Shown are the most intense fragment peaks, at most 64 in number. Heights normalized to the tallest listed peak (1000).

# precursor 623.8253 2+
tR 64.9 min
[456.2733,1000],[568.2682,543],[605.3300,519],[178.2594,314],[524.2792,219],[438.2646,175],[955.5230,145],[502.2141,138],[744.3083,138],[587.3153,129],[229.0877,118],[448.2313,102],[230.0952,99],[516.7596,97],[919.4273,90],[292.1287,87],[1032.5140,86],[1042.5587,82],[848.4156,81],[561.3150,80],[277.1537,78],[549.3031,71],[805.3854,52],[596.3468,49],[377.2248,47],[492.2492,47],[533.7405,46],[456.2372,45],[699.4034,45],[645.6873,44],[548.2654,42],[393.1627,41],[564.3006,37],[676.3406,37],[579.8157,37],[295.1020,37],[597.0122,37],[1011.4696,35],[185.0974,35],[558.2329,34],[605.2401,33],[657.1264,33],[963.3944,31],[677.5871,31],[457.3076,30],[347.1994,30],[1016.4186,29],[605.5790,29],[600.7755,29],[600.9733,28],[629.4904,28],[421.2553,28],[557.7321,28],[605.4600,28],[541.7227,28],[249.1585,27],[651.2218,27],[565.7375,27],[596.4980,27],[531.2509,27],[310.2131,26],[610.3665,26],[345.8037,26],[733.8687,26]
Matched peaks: 292.1287 y2; 448.2313 y3; 561.3150 y4; 676.3406 y5; 805.3854 y6; 919.4273 y7; 1032.5140 y8; 516.7596 y8^2; 955.5230 b8; 1042.5587 b9; 310.2131 b3-H2O
Peptide: LTLNEDLRSW
How sure: confident
Runners-up: none close
Elemental formula: C55H87N15O18 | Calculated mass: 1245.6354 Da | Share of listed intensity explained: 15% | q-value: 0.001 | Precursor neutral mass: 1245.636 Da

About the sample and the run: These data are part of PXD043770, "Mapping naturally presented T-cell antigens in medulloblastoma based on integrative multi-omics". Source species: Homo sapiens. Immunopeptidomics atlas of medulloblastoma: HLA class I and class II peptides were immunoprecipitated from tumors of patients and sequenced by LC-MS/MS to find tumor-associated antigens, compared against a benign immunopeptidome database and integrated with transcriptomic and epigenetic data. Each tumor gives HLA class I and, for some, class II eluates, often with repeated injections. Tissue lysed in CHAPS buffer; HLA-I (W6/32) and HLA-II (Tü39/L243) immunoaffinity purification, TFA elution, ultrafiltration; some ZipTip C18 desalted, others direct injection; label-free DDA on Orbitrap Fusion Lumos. Recorded for this sample: material: brain tumor tissue; clinical group: medulloblastoma; extract: HLA class I immunoprecipitation (W6/32). Take into account that no protease digestion was applied to these peptides. Instrument: Orbitrap Fusion Lumos, CID.